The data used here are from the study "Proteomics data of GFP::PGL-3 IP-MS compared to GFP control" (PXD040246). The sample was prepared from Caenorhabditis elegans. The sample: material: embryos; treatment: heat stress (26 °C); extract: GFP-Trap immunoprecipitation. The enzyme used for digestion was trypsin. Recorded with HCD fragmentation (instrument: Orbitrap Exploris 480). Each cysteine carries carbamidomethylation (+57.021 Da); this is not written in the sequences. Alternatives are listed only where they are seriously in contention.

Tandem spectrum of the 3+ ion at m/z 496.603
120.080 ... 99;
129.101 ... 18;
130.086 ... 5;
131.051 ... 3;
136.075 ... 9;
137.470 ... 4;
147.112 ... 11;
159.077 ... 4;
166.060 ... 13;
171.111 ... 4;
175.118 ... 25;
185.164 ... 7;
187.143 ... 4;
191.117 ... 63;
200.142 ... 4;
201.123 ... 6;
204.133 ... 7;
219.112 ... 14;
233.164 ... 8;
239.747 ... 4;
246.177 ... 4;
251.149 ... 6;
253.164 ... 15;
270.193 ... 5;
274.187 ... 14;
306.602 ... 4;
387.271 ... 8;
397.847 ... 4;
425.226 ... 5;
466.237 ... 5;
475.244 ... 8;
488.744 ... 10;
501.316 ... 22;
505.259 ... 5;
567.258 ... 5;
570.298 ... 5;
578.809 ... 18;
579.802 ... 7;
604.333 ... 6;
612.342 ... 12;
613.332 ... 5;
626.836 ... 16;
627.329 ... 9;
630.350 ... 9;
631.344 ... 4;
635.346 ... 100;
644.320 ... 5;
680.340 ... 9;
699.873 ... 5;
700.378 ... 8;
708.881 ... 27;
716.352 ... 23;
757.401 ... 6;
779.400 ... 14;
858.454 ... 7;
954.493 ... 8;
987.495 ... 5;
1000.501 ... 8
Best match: AFIRPS(+27.99)GTENIVR, very likely, 85%; else another sequence or form, long shot, 15%
Calculated mass: 1486.7892 Da
Matched intensity: 65%
Backbone bonds with an ion: 11 of 12
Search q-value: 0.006
From protein: Phosphoacetylglucosamine mutase (pgm-3, Q19680)
Residues: 509-521
Species: Caenorhabditis elegans
Observed mass: 1486.787 Da
Residues whose order the peaks leave open: P5-S6
Marked peaks: imm F (120.080), int. GT (159.077), y1 (175.118), a2 (191.117), b2 (219.112), int. IR (270.193), y2 (274.187), y3 (387.271), y4 (501.316), y10-NH3++ (570.298), y10++ (578.809), y5-H2O (612.342), y5-NH3 (613.332), y11-NH3++ (626.836), y5 (630.350), y11++ (635.346), y12-H2O++ (699.873), b6 (700.378), y12++ (708.881), b7 (757.401), b8 (858.454), b9 (987.495), y9 (1000.501)